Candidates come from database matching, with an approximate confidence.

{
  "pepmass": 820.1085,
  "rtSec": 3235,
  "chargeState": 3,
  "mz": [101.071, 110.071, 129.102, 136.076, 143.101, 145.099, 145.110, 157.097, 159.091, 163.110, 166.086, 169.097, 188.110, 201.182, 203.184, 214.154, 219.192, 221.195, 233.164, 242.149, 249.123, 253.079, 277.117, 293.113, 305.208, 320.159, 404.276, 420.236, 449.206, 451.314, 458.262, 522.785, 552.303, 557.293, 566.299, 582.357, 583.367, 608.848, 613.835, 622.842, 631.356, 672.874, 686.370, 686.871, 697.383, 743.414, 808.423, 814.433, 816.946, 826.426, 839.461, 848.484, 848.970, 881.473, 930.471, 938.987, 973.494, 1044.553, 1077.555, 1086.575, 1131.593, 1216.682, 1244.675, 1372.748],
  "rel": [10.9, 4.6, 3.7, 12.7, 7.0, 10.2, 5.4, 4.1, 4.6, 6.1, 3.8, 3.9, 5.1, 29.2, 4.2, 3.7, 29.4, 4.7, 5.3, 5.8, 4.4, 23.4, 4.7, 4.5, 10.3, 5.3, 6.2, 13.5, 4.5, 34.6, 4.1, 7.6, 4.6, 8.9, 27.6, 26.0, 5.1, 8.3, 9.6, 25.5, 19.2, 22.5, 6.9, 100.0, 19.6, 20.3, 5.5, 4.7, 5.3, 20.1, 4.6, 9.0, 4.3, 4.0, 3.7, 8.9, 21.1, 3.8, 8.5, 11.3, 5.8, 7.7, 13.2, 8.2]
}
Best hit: (itraq8)-DRPIEESLQLFEDMK(itraq8)
Match probability: 99%
Mods: an iTRAQ 8-plex tag on the N-terminus and an iTRAQ 8-plex tag on K15 | Chemical formula: C94[13C]14H176N26[15N]2O34S | Monoisotopic mass: 2457.3035 Da | Precursor error: +0.1 ppm | Matched intensity: 61% | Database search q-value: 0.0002 | From protein: glutamine--tRNA ligase (C7M84_002132, A0A3R7MCN6) | Residues: 368-382 | Species: Penaeus vannamei | Order not shown by the fragments: R2-E5
Peak identities: 686.871 b9^2, 451.314 y1, 566.299 b7^2, 582.357 y2, 622.842 b8^2, 973.494 y5, 743.414 b10^2, 826.426 y4, 697.383 y3, 420.236 b1, 1244.675 b8, 1086.575 y6, 101.071 Imm-Q, 613.835 b8-H2O^2, 938.987 b13^2, 557.293 b7-H2O^2, 1372.748 b9, 1216.682 a8, 522.785 b6^2, 242.149 int. LQ, 1131.593 b7, 808.423 y4-H2O, 816.946 b11^2, 814.433 prec-NH3^3, 277.117 int. FE, 249.123 int. FE-CO, 458.262 b5^2, 881.473 b12^2, 1044.553 b6, 930.471 b13-NH3^2, 214.154 int. LQ-CO

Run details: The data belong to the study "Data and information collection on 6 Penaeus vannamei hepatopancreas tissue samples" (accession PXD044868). Species sampled: Penaeus vannamei. Recorded for this sample: material: hepatopancreas; treatment: white spot syndrome virus infection; time: 12 h post infection. Proteolysis was carried out with trypsin. MS used: Q Exactive HF.